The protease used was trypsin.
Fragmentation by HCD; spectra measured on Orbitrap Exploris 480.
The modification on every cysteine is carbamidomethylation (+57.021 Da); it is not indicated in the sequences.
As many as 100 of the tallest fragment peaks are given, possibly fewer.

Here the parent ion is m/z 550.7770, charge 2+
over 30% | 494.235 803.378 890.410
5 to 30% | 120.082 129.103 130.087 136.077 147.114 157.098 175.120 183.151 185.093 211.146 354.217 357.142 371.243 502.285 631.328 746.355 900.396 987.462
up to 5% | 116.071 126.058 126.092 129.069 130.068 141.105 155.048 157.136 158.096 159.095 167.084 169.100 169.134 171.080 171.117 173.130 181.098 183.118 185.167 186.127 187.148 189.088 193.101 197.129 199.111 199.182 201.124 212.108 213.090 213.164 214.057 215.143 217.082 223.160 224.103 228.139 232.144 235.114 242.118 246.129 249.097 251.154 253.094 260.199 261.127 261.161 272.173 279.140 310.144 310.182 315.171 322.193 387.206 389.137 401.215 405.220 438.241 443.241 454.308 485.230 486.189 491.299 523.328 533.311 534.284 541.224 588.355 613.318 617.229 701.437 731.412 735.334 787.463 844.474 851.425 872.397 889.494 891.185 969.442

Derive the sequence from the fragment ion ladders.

Precursor: m/z 550.7770; charge: 2+; neutral mass: 1099.539 Da.

y ladder, read from the C-terminal end, beginning with water plus a proton (19.018):
y1 175.120: +156.102 = R
y3 371.243: +196.123 = perhaps P + V (order unknown)
y4 502.285: +131.042 = M
y5 631.328: +129.043 = E
y6 746.355: +115.027 = D
y7 803.378: +57.023 = G
y8 890.410: +87.032 = S
y9 987.462: +97.052 = P
Step from the final y ion to the whole peptide (MH+): 113.08 = L/I

So far the sequence reads LPSGDEM[196.123]R, with masses in place of the unread parts. Leu and Ile weigh the same, so both are written L.

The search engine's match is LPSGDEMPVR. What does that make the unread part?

PV weighs 196.121, for the gap of 196.123.
The whole peptide comes to 1099.533 Da, against 1099.539 measured.

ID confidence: 0.99
Peak labels: y1 at 175.120 | y3 at 371.243 | y4 at 502.285 | y5 at 631.328 | y6 at 746.355 | y7 at 803.378 | y8 at 890.410 | y9 at 987.462 | y9(2+) at 494.235 | b2 at 211.146 | y1-17 at 158.096 | y3-17 at 354.217 | y5-18 at 613.318 | y8-18 at 872.397 | y9-18(2+) at 485.230 | a2 at 183.151 | int PS-28 at 157.098 | int PS-18 at 167.084 | int PV-28 at 169.134 | int PS at 185.093 | int PV at 197.129 | int PSGD at 357.142 | int PSGDE at 486.189 | int PSGDEM at 617.229